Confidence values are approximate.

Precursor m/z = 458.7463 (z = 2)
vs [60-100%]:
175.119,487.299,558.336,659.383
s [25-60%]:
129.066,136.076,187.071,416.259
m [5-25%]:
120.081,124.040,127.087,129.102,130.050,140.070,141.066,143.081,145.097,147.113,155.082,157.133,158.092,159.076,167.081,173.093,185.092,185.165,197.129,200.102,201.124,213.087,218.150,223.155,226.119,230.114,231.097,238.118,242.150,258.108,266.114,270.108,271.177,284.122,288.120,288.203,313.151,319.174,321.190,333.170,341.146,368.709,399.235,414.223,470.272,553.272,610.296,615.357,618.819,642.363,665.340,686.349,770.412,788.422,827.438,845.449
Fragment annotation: 175.119 is y_1, 288.203 is y_2, 416.259 is y_3, 487.299 is y_4, 558.336 is y_5, 659.383 is y_6, 788.422 is y_7, 845.449 is y_8, 129.066 is b_2, 258.108 is b_3, 158.092 is y_1-17, 271.177 is y_2-17, 399.235 is y_3-17, 470.272 is y_4-17, 642.363 is y_6-17, 321.190 is y_6-18^2+, 770.412 is y_7-18, 827.438 is y_8-18, 414.223 is y_8-18^2+, 341.146 is b_4-18, 230.114 is a_3, 143.081 is internal AA, 145.097 is internal TA-28, 155.082 is internal TA-18, 159.076 is internal GE-28, 173.093 is internal TA, 187.071 is internal GE, 200.102 is internal AQ, 213.087 is internal ET-18, 231.097 is internal ET, 242.150 is internal QL, 270.108 is internal GET-18, 288.120 is internal GET
Interpretation: AGETAAQLR
Estimated confidence: 0.99
Elemental formula: C37H65N13O14; Mass error: +0.7 ppm; Backbone bonds with an ion: 8 of 8; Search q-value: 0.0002; From protein: Uncharacterized protein (PTSG_10028, F2UPA7); Location: 273-281; Observed mass: 915.478 Da; Order taken from the database: none

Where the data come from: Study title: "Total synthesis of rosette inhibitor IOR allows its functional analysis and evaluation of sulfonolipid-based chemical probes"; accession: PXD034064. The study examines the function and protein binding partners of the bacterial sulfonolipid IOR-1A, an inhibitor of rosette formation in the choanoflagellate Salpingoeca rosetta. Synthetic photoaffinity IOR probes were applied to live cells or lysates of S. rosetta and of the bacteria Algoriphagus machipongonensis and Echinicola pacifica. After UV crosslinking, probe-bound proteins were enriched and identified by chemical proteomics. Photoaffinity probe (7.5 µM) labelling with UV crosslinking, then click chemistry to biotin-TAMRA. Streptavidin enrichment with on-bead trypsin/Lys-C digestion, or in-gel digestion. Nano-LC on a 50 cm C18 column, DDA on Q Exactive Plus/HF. The proteins had been digested by trypsin.